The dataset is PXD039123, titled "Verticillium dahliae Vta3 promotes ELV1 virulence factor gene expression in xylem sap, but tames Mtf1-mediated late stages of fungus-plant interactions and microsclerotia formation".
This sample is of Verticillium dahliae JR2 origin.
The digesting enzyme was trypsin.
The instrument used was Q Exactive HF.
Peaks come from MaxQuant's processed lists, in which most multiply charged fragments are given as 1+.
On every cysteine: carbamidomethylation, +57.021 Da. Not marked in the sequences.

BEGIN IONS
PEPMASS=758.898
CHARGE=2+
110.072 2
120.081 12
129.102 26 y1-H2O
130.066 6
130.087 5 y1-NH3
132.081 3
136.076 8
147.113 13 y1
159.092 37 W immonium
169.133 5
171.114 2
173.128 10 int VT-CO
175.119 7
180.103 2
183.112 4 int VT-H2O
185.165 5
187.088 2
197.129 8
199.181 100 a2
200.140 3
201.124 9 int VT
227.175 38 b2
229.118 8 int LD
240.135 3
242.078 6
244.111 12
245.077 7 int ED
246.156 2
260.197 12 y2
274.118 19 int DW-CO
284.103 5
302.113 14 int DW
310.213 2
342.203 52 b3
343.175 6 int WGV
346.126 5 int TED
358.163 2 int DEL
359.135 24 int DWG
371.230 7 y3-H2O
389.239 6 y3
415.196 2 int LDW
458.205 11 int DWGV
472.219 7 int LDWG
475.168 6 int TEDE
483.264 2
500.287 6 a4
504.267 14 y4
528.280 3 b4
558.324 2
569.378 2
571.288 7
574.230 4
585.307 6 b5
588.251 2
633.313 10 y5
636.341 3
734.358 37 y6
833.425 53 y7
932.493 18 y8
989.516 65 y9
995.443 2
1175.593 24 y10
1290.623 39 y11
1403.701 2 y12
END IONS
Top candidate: ILDWGVVTEDELK, probability 0.99
PTMs: none; Calculated monoisotopic mass: 1515.7821 Da; Intensity explained: 85%; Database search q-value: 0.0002; From protein: Pyruvate dehydrogenase E1 component subunit alpha (BJF96_g4570, A0A2J8CZL4); Protein positions: 341-353